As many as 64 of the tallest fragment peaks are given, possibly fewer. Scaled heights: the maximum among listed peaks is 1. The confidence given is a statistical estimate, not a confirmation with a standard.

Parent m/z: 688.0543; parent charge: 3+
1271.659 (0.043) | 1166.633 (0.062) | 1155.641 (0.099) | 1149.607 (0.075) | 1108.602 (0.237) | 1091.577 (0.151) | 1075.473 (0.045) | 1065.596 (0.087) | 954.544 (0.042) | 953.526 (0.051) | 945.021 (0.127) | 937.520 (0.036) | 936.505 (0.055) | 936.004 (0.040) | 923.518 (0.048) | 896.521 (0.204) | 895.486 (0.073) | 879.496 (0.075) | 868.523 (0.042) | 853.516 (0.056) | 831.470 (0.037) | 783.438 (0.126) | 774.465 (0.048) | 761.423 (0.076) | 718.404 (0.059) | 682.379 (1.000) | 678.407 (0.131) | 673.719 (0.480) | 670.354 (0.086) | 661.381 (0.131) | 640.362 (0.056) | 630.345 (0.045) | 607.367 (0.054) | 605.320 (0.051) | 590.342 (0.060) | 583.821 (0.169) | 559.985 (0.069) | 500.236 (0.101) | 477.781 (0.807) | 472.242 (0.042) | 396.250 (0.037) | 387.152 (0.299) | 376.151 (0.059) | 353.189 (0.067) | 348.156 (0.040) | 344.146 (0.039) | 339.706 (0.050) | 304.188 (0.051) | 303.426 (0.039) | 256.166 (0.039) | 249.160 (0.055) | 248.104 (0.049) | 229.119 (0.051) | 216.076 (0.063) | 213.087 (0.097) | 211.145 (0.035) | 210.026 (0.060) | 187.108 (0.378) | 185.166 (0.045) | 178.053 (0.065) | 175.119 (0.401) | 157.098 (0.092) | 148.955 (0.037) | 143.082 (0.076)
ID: (carb)-LVEREIIPDYLAYLRR [more likely than not, 80%]
Marked peaks:
157.098 → b1+
175.119 → y1+
211.145 → IP internal
213.087 → PD internal
229.119 → VE internal
256.166 → b2+
304.188 → y4++
339.706 → y5++
376.151 → PDY internal
396.250 → y6++
477.781 → y7++
559.985 → y13+++
583.821 → y9++
590.342 → y4-NH3+
607.367 → y4+
640.362 → y10++
661.381 → y5-NH3+
670.354 → b5+
678.407 → y5+
682.379 → precursor-NH3+++
761.423 → y12++
774.465 → y6-NH3+
783.438 → b6+
868.523 → a7+
879.496 → b7-NH3+
895.486 → y14-NH3++
896.521 → b7+
936.004 → b15-NH3++
936.505 → b15-NH3++ M+1
937.520 → y7-NH3+
945.021 → y15-NH3++
953.526 → y15++
1091.577 → b9-NH3+
1108.602 → b9+
1149.607 → y9-NH3+
1166.633 → y9+
1271.659 → b10+

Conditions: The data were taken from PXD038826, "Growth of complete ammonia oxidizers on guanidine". The origin of the sample is Candidatus Nitrospira inopinata. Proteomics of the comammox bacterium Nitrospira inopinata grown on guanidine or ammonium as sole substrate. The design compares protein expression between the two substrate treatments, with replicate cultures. Digestion: trypsin. Instrument and fragmentation method: Q Exactive HF, HCD.